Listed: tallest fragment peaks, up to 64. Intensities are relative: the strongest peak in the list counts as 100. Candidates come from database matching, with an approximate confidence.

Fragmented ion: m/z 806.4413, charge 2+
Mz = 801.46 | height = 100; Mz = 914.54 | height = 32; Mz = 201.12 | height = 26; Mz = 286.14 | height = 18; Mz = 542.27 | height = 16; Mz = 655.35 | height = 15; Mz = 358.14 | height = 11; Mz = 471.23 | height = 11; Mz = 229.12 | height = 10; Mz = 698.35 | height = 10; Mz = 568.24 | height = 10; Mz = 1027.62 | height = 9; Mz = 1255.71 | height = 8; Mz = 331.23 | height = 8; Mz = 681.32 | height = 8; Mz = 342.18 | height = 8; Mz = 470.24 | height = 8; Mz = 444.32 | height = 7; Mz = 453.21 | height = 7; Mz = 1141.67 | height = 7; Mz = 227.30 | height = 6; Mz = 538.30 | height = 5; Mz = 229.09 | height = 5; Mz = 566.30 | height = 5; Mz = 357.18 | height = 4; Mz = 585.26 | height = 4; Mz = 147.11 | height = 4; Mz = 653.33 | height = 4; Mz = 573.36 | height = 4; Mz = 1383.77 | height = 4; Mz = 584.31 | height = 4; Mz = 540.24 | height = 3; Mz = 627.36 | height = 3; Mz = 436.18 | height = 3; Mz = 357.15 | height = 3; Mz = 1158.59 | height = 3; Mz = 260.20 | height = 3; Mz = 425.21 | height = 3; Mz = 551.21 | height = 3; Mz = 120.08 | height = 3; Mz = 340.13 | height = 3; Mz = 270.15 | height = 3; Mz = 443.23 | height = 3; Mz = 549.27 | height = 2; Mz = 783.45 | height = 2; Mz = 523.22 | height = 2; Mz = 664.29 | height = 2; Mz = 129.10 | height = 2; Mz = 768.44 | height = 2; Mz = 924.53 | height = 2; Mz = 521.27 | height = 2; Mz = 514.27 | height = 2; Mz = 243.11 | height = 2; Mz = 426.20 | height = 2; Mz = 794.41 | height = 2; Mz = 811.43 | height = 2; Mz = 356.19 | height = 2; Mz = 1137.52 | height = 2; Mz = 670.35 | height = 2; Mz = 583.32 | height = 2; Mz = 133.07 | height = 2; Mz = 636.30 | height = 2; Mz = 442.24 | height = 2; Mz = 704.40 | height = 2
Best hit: DIGANNLIPMEIALK [50%]; or DLGANNLIPMEIALK [50%]
Mass alone cannot separate the I and L versions.
Peaks accounted for, assuming the first: 129.10: y1-18; 147.11: y1; 201.12: a2; 229.09: internal NN; 229.12: b2; 243.11: internal GAN; 260.20: y2; 286.14: b3; 331.23: y3; 342.18: internal NNL; 356.19: internal IGAN; 357.15: internal GANN; 357.18: b4; 358.14: internal PME; 444.32: y4; 453.21: b5-18; 471.23: internal IPME; 542.27: internal PMEIA; 568.24: b6-17; 573.36: y5; 585.26: b6; 655.35: internal PMEIAL; 670.35: a7; 681.32: b7-17; 698.35: b7; 704.40: y6; 783.45: y7-18; 794.41: b8-17; 801.46: y7; 811.43: b8; 914.54: y8; 1027.62: y9; 1141.67: y10; 1255.71: y11; 1383.77: y13

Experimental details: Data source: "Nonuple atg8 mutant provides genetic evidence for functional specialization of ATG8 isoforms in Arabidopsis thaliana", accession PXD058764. The biological source of the sample is Arabidopsis thaliana. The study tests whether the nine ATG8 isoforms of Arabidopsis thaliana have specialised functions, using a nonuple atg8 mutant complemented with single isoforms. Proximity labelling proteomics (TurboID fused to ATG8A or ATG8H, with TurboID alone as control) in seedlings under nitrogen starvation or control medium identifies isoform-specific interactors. Experimental condition: strain: Col-0; material: seedlings, 7-day-old; extract: streptavidin pull-down of biotinylated proteins, on-bead trypsin digest. Digestion: trypsin. How were the spectra acquired? On Orbitrap Exploris 480, using HCD.